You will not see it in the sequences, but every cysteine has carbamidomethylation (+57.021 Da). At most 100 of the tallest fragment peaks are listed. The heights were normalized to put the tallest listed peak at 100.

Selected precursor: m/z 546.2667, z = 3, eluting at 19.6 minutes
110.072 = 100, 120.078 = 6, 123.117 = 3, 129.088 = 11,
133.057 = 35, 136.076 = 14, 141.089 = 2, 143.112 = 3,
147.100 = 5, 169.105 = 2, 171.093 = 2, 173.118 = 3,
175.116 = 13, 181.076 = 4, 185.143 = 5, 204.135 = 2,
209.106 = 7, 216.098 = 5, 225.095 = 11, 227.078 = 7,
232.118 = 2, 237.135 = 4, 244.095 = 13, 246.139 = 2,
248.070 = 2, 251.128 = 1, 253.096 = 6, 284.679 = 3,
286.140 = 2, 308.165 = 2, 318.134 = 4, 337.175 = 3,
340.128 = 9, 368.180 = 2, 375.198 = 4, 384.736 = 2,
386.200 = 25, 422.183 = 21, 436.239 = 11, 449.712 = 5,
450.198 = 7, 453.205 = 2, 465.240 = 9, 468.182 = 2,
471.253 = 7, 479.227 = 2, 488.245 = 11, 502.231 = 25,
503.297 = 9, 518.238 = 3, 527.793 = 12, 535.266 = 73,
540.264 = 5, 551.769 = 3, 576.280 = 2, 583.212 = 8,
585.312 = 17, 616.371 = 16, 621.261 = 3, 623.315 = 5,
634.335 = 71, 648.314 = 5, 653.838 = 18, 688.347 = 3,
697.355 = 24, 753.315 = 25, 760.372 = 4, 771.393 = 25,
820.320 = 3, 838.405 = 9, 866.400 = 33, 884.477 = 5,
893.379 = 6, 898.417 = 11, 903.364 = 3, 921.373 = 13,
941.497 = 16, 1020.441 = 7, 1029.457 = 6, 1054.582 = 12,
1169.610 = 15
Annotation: 110.07 = immonium H, 216.10 = a2, 237.14 = int HV, 244.10 = b2, 248.07 = int SC, 286.14 = int DLG, 386.20 = y6++, 422.18 = y3, 465.24 = y12+++, 468.18 = b4, 471.25 = y8++, 502.23 = b9++, 518.24 = y4-NH3, 527.79 = y9++, 535.27 = y4, 540.26 = p-H2O+++, 551.77 = b10++, 583.21 = b5, 585.31 = y10++, 634.34 = y5, 653.84 = y11++, 688.35 = y12-H2O++, 697.36 = y12++, 753.32 = b7, 771.39 = y6, 838.41 = a8, 866.40 = b8, 884.48 = y7, 941.50 = y8, 1054.58 = y9, 1169.61 = y10
Peptide candidates:
1) DQSHDLGLHVLSCR | 0.99
Chemical formula: C67H109N23O23S | Monoisotopic mass: 1635.7787 Da | Explained intensity: 66% | Backbone bonds with an ion: 10 of 13 | From protein: Pappalysin-1 (PAPPA, Q13219) | Taxon: Homo sapiens | Precursor neutral mass: 1635.778 Da | Residues the ladder does not order: D1-Q2, S12-R14

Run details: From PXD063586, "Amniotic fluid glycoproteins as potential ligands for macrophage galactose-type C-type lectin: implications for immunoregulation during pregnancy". This sample is of Homo sapiens origin. The study tests whether human amniotic fluid glycoproteins bind the macrophage galactose-type C-type lectin (MGL, CLEC10A), a possible immunoregulatory route during pregnancy. Amniotic fluid proteins were isolated by MGL pull-down and by the GalNAc-binding lectins WFL and VVL, and identified by LC-MS/MS. MGL-isolated proteins were also separated by gel into fractions. Recorded for this sample: material: amniotic fluid. Digestion protease: trypsin. Data acquired on Orbitrap Exploris 480.